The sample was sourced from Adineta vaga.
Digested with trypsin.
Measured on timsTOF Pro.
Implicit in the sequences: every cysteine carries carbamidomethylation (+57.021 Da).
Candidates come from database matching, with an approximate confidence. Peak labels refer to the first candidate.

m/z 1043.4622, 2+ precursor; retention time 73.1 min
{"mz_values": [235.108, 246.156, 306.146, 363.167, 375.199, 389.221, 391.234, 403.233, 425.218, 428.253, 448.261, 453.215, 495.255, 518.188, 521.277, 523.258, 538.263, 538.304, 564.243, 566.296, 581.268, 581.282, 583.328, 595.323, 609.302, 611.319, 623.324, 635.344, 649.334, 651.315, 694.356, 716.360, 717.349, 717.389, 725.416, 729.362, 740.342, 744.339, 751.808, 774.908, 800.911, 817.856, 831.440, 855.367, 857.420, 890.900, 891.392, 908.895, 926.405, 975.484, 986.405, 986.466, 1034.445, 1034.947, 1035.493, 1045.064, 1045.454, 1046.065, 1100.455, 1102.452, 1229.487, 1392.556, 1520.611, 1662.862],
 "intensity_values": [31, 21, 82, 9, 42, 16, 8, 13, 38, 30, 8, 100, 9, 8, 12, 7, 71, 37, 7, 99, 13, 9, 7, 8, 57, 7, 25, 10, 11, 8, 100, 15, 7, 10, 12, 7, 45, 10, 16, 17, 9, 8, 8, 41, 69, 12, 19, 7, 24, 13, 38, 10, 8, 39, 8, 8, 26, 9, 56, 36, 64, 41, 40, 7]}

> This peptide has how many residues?
The peptide has 17 residues.

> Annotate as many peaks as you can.
y2 +AR (246.156); y3 +E (375.199); y4 +Y (538.263); y5 +A (609.302); y6 +M (740.342); y7 +D (855.367); y8 +M (986.405); y9 +N (1100.455); y10 +E (1229.487); y11 +Y (1392.556); y12 +Q (1520.611); y14++ +FI (890.900); y15++ +A (926.405); b2 +AY (235.108); b3 +A (306.146); b4 +F (453.215); b5 +I (566.296); b6 +Q (694.356); b7 +Y (857.420); b8 +E (986.466); y12-H2O++ (751.808); a4 (425.218); a5 (538.304); precursor-H2O++ (1034.445); precursor-NH3++ (1034.947); int(FIQ) (389.221)

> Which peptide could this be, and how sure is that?
AYAFIQYENMDMAYEAR
Reliability: very strong

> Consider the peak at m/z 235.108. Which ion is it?
For m/z 235.108, the assignment is b2: the first 2 residues (AY), charge 1+.